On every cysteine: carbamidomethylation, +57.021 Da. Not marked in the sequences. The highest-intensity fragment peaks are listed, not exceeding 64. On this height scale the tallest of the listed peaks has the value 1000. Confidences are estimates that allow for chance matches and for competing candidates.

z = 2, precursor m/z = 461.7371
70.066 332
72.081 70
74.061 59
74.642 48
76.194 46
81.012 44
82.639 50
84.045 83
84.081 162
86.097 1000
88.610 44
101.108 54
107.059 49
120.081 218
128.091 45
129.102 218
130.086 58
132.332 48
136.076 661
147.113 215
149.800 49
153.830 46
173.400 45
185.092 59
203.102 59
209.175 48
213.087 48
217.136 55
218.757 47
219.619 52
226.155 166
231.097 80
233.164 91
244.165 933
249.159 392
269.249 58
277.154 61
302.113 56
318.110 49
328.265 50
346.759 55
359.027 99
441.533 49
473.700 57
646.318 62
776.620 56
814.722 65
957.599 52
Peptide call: LYTWDPK
Chance of being right: 0.75
Not ruled out: n/a
Measured neutral mass: 921.460 Da
Assigned peaks:
m/z 147.113: y1
m/z 244.165: y2
m/z 646.318: y5
m/z 277.154: b2
m/z 129.102: y1-H2O
m/z 130.086: y1-NH3
m/z 226.155: y2-H2O
m/z 249.159: a2
m/z 185.092: int. DP-CO
m/z 213.087: int. DP
m/z 302.113: int. WD
m/z 70.066: P immonium
m/z 74.061: T immonium
m/z 84.081: K-NH3 immonium
m/z 86.097: L/I immonium
m/z 101.108: K immonium
m/z 136.076: Y immonium

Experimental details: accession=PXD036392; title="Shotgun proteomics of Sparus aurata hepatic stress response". Material from Sparus aurata was analysed. Conditions of this sample: material: liver; trial: overcrowding; time: 54 days. Enzyme: trypsin. Instrument of acquisition: Q Exactive.